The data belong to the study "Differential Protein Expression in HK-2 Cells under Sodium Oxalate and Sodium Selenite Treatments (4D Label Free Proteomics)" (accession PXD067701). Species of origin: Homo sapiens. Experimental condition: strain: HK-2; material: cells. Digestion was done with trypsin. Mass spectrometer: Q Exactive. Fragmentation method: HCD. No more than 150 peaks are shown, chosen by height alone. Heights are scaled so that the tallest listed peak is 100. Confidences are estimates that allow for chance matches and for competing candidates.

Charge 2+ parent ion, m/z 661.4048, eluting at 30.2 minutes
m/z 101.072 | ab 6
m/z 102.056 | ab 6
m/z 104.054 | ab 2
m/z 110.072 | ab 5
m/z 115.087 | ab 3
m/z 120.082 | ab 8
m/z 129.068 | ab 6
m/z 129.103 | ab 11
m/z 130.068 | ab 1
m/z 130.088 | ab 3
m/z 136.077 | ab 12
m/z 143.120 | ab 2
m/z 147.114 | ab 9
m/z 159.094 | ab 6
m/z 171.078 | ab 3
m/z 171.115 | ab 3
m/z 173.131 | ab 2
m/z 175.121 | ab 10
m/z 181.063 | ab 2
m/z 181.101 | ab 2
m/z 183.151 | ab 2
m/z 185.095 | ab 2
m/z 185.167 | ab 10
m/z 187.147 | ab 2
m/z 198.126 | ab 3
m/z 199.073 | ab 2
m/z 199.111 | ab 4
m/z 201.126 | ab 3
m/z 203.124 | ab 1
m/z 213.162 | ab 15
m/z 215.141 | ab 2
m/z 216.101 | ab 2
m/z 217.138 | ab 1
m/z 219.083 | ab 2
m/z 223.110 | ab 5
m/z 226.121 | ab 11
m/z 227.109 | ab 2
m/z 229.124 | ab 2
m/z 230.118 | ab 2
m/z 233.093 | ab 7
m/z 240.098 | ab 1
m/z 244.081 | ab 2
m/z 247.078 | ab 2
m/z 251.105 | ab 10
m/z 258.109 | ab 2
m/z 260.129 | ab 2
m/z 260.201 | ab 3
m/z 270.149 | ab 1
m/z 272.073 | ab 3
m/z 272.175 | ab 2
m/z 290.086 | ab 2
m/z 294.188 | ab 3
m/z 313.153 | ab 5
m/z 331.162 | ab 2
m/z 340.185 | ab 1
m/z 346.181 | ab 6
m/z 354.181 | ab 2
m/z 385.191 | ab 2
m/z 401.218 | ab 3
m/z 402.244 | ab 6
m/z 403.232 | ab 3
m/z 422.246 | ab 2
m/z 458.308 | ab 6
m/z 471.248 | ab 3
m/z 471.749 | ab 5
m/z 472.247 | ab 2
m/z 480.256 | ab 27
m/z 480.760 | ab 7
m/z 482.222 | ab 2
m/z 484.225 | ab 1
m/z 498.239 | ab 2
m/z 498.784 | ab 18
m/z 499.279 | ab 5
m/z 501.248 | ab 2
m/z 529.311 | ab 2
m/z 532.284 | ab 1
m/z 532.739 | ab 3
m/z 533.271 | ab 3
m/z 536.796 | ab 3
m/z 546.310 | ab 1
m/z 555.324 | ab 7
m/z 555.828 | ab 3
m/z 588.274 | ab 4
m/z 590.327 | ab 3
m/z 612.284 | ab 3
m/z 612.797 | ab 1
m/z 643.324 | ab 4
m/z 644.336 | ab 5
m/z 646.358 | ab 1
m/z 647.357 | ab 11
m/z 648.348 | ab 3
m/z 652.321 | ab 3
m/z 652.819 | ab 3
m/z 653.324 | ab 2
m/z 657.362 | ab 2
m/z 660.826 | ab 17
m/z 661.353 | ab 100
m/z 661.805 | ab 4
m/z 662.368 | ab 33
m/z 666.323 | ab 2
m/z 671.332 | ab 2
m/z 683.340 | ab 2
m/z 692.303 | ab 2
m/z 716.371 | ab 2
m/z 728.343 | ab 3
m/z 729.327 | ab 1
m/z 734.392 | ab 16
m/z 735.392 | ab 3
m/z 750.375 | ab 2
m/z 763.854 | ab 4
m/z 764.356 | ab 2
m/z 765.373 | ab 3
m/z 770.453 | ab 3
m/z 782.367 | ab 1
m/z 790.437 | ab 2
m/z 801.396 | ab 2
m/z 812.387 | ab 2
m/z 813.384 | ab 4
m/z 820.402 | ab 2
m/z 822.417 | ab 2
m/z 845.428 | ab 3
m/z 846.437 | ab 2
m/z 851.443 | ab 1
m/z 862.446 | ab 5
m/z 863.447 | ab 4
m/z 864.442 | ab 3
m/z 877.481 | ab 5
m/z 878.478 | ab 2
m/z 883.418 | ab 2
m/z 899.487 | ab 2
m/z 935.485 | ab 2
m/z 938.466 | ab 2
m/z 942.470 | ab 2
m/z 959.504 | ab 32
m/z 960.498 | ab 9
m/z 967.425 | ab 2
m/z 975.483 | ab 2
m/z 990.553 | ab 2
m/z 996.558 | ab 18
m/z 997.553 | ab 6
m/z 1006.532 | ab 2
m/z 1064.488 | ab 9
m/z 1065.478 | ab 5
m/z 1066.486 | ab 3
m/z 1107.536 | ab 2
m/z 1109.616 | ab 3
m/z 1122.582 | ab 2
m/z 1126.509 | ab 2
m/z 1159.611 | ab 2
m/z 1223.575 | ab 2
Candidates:
1. VILPEIQKPER (99%)
Mods: none
Elemental formula: C60H104N16O17
Error: +14.0 ppm
Explained intensity: 15%
Cleavages seen: 8 of 10
Source protein: Protein transport protein Sec61 subunit alpha isoform 1 (SEC61A1, P61619)
Taxon: Homo sapiens
Precursor neutral mass: 1320.795 Da
Cleavage: one end was not made by the enzyme
Order taken from the database: V1-I2, P9-E10
Annotation: imm Q (101.072), imm E (102.056), y1 (175.121), a2 (185.167), b2 (213.162), y3 (401.218), y8(2+) (498.784), y4 (529.311), y9-H2O(2+) (546.310), y9(2+) (555.324), y9(2+)+i (555.828), y5 (657.362), y6 (770.453), y7 (899.487), y8 (996.558), y8+i (997.553), y9 (1109.616)